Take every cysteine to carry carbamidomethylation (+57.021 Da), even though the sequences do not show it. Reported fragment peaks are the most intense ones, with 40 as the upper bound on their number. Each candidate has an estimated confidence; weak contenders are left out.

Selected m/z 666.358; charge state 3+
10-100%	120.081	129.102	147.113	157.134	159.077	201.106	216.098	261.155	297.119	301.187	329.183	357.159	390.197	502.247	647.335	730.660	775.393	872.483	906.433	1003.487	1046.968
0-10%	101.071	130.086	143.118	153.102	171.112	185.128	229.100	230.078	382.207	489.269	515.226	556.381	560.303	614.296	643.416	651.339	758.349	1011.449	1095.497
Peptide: QGQIVAVTGDGVNDSPALKK
Estimated confidence: probable
Next best: none close
Modifications: none; Formula: C85H145N25O30; Calculated mass: 1996.0589 Da; Cleavages seen: 5 of 19; Stretches of unproven order: Q1-V7, T8-V12, N13-D14, P16-K19
Annotation:
ion	m/z
y1+	147.113
y5+	556.381
y6+	643.416
y8+	872.483
y13++	651.339
y1-H2O+	129.102
y1-NH3+	130.086
b3-NH3+	297.119
a1+	101.071

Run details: The sample was taken from Dreissena rostriformis bugensis. Recorded for this sample: material: digestive gland. The peptides come from proteins digested with trypsin. Instrument used: Q Exactive HF-X.